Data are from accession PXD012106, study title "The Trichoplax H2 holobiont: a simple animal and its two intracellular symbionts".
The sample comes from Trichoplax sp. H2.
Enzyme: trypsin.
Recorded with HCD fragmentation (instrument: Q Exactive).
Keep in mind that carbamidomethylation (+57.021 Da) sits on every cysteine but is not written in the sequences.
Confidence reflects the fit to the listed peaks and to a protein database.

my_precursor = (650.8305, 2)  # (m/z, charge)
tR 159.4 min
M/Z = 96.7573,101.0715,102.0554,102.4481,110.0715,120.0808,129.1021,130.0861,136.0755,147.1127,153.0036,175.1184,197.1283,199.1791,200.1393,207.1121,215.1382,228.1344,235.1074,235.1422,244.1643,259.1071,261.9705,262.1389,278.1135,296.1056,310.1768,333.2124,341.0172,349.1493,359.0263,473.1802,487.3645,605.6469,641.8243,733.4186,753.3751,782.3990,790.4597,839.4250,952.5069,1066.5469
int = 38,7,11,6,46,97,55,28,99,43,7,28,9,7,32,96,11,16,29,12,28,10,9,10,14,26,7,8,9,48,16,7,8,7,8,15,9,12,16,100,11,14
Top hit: AYNLGSGTGFSVK (99%)
PTMs: none; Monoisotopic mass: 1299.6459 Da; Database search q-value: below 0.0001; Protein: UDP-glucose 4-epimerase (TRIADDRAFT_50469, B3S254); Residues: 261-273; Stretches of unproven order: A1-Y2, S6-F10, S11-V12
Marked peaks: {"839.43": "y9+", "136.08": "Y immonium", "120.08": "F immonium", "207.11": "a2+", "129.10": "y1-H2O+", "349.15": "b3+", "147.11": "y1+", "200.14": "int. NL-CO", "235.11": "b2+", "130.09": "y1-NH3+", "228.13": "int. NL", "278.11": "int. YN", "1066.55": "y11+", "782.40": "y8+", "952.51": "y10+", "641.82": "prec-H2O++", "333.21": "y3+"}